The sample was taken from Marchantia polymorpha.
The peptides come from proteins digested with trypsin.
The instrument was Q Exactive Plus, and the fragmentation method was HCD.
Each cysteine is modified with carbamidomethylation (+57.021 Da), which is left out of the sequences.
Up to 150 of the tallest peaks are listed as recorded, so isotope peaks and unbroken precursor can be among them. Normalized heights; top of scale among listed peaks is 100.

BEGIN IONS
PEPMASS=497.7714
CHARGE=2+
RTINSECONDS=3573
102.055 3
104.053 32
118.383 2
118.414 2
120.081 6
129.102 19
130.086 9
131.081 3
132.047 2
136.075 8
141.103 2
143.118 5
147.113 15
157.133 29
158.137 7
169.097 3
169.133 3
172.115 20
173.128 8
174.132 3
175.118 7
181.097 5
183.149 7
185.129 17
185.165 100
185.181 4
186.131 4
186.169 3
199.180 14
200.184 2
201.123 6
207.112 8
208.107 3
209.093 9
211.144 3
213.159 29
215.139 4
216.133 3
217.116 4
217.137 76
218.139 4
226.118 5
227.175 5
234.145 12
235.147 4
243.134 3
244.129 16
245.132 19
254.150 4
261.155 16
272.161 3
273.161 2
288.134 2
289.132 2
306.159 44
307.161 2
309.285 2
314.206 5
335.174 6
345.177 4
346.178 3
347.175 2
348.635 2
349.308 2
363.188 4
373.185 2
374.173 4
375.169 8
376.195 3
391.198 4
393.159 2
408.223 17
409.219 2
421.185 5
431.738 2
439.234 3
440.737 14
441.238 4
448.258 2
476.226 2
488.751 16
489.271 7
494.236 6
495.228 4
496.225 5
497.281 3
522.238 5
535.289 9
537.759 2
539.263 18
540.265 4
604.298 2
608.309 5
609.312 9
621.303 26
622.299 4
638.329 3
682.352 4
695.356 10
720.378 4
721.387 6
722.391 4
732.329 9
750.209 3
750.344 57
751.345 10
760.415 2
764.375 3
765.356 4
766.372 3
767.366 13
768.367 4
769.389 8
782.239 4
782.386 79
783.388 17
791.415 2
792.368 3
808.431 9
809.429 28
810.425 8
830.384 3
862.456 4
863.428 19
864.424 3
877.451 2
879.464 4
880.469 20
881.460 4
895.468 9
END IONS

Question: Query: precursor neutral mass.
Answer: Using (m/z − 1.00728) × 2, the mass is 993.528 Da.

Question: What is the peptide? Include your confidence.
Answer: VLSGVMFNK
Confidence: confident

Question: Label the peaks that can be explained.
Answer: y1+ +K at 147.113, y2+ +N at 261.155, y3+ +F at 408.223, y4+ +M at 539.263, y5+ +V at 638.329, y6+ +G at 695.356, y7+ +S at 782.386, y8+ +L at 895.468, b2+ +VL at 213.159, y1-H2O+ at 129.102, y1-NH3+ at 130.086, y2-NH3+ at 244.129, y3-NH3+ at 391.198, y4-NH3+ at 522.238, y5-NH3+ at 621.303, y7-H2O+ at 764.375, y7-NH3+ at 765.356, y8-H2O+ at 877.451, y8-H2O++ at 439.234, a2+ at 185.165, int GVM at 288.134, int SGVM at 375.169, int MFN at 393.159, immonium M at 104.053, immonium F at 120.081, a2+ M+1 at 186.169, y4+ M+1 at 540.265, y7+ M+1 at 783.388
Probable co-eluting peptide: MLESLDMR, 2+, precursor 497.74. Ions: y1+ at 175.118, b2+ at 245.132, y2+ at 306.159, b3+ at 374.173, y3+ at 421.185, y6+ at 750.344, y7+ at 863.428